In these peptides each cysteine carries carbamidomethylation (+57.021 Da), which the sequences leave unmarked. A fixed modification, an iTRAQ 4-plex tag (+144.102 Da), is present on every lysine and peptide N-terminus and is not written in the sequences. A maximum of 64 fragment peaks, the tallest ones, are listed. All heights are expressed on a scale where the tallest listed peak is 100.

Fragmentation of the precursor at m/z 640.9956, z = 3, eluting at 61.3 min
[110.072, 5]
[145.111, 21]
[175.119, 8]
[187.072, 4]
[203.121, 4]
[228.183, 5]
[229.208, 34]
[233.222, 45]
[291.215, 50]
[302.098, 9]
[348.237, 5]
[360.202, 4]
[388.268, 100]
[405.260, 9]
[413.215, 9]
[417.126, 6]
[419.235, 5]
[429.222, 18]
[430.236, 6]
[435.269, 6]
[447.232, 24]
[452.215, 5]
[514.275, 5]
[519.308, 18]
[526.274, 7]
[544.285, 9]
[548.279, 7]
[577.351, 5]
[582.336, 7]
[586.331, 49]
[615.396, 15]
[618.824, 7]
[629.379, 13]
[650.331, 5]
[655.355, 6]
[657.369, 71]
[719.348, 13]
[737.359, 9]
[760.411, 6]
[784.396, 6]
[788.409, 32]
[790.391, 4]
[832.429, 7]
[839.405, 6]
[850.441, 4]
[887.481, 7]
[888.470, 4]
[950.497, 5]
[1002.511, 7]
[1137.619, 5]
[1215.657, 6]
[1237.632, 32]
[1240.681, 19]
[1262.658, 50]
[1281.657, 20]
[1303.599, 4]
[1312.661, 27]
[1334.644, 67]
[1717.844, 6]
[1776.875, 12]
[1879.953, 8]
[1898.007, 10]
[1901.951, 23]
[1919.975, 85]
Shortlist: {"TNSPIMVDGEDVMPK": 0.99}
Elemental formula: C76[13C]6H137N19[15N]2O27S2
Precursor mass error: +3.8 ppm
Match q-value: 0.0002
Protein match: Glucose-6-phosphate isomerase 1 (pgi1, Q5F8P8)
Residues: 102-116
Organism: Neisseria gonorrhoeae
Measured neutral mass: 1919.965 Da
Residues whose order the peaks leave open: T1-N2, G9-D11
Peak annotations:
[110.072, 5] = ?
[145.111, 21] = tag ion
[175.119, 8] = ?
[187.072, 4] = ?
[203.121, 4] = ?
[228.183, 5] = ?
[229.208, 34] = ?
[233.222, 45] = ?
[291.215, 50] = y1+
[302.098, 9] = int(DGE)
[348.237, 5] = ?
[360.202, 4] = b2+
[388.268, 100] = y2+
[405.260, 9] = ?
[413.215, 9] = ?
[417.126, 6] = int(DGED)
[419.235, 5] = a3+
[429.222, 18] = b3-H2O+
[430.236, 6] = ?
[435.269, 6] = ?
[447.232, 24] = b3+
[452.215, 5] = ?
[514.275, 5] = ?
[519.308, 18] = y3+
[526.274, 7] = b4-H2O+
[544.285, 9] = b4+
[548.279, 7] = ?
[577.351, 5] = ?
[582.336, 7] = ?
[586.331, 49] = ?
[615.396, 15] = ?
[618.824, 7] = ?
[629.379, 13] = ?
[650.331, 5] = ?
[655.355, 6] = ?
[657.369, 71] = b5+
[719.348, 13] = ?
[737.359, 9] = ?
[760.411, 6] = a6+
[784.396, 6] = ?
[788.409, 32] = b6+
[790.391, 4] = ?
[832.429, 7] = ?
[839.405, 6] = ?
[850.441, 4] = ?
[887.481, 7] = b7+
[888.470, 4] = ?
[950.497, 5] = ?
[1002.511, 7] = b8+
[1137.619, 5] = ?
[1215.657, 6] = ?
[1237.632, 32] = ?
[1240.681, 19] = ?
[1262.658, 50] = ?
[1281.657, 20] = ?
[1303.599, 4] = b11+
[1312.661, 27] = ?
[1334.644, 67] = ?
[1717.844, 6] = ?
[1776.875, 12] = ?
[1879.953, 8] = ?
[1898.007, 10] = ?
[1901.951, 23] = ?
[1919.975, 85] = ?

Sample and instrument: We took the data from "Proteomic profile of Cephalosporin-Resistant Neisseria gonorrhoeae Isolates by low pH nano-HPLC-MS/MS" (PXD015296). The sample derives from Neisseria gonorrhoeae. Recorded for this sample: material: cells; medium: GC agar; time: 20 h growth; extract: whole-cell lysate, tryptic peptides; itraq channels: reference strain ATCC 49226 (114) and three cephalosporin-resistant clinical isolates (115, 116, 117). Digestion protease: trypsin. Run on Q Exactive.